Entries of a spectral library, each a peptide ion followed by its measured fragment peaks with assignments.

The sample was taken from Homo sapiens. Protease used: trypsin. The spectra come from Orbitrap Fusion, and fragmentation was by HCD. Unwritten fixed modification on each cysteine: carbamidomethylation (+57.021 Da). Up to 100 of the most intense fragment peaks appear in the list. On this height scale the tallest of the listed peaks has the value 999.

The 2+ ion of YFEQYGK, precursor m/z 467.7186
120.072 21
120.081 271 F immonium
129.065 35
129.102 132 y1-H2O
130.086 49 y1-NH3
131.081 50
132.080 64
136.076 999 Y immonium
142.611 22
142.750 17
143.118 22
147.043 22
147.113 91 y1
147.124 15
157.097 28
159.076 21
159.091 23
171.077 21
173.129 83
173.428 30
175.119 62
176.038 23
183.090 20
185.093 21
185.165 64
186.124 41 y2-H2O
187.087 171
187.106 27 y2-NH3
199.181 254
201.123 33
204.134 138 y2
223.636 20
227.176 92
234.144 43
238.122 26
240.098 47 internal EQ-H2O
246.124 442
254.114 22
258.108 74 internal EQ
274.119 189
277.119 43 internal FE
279.660 26
283.144 273 a2
288.203 21
292.181 45
305.181 45
310.656 42
311.138 34 b2
340.707 38
345.163 23
364.713 30
367.199 307 y3
375.170 29
403.163 37
405.178 86 internal FEQ
421.180 24
421.256 44
422.173 40 b3-H2O
436.223 47
474.203 62
477.243 59 y4-H2O
478.228 90 y4-NH3
486.299 43
494.254 25
495.257 81 y4
496.254 29
523.255 45
543.207 27
558.315 71
568.247 25 b4
583.359 57
606.290 197 y5-H2O
607.279 50 y5-NH3
620.308 155
624.300 243 y5
680.408 25
707.339 314
721.326 48
728.420 43
729.410 21
771.367 184 y6
820.422 59
Confidence: 99%